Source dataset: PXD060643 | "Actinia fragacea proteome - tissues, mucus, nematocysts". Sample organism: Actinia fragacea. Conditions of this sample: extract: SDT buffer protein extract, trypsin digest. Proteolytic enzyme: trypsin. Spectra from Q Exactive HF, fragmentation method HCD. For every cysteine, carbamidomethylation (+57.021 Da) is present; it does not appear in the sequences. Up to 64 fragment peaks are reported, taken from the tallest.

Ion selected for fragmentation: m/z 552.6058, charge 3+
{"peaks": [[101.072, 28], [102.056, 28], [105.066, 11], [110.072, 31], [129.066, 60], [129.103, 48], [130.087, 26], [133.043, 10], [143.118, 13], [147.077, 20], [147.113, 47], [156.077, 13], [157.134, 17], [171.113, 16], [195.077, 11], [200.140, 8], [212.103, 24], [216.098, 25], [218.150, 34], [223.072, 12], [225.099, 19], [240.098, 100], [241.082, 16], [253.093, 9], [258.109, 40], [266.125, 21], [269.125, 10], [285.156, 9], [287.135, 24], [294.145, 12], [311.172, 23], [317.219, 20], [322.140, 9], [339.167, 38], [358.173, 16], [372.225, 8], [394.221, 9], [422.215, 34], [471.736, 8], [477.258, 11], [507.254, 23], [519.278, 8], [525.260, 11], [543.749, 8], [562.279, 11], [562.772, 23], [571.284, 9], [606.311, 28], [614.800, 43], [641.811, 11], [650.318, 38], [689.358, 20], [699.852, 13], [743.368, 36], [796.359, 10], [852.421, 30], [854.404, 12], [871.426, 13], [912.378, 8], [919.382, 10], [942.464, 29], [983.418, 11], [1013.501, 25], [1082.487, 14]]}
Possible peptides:
#1 EQVASQAAQHSSDVAK: high, 99%
Mods: none
Elemental formula: C67H110N22O27
Explained intensity: 69%
Cleavages seen: 13 of 15
From protein: Caprin-1-like (LOC116302796, A0A6P8IND7)
Residues: 101-116
Neutral mass: 1654.796 Da
Fragment ions: 101.072 Q immonium; 102.056 a1; 110.072 H immonium; 129.103 y1-H2O; 130.087 y1-NH3; 143.118 internal-VA-CO; 147.113 y1; 171.113 internal-VA; 200.140 y2-H2O; 216.098 internal-SQ; 218.150 y2; 225.099 internal-HS; 240.098 b2-H2O; 241.082 b2-NH3; 258.109 b2; 266.125 internal-QH; 269.125 internal-ASQ-H2O; 287.135 internal-ASQ; 317.219 y3; 339.167 b3-H2O; 358.173 internal-ASQA; 471.736 y9^2; 507.254 y10^2; 519.278 y5; 562.279 y11-H2O^2; 562.772 y11-NH3^2; 571.284 y11^2; 606.311 y6; 614.800 y12^2; 641.811 y13-NH3^2; 650.318 y13^2; 699.852 y14^2; 743.368 y7; 854.404 y8-NH3; 871.426 y8; 942.464 y9; 1013.501 y10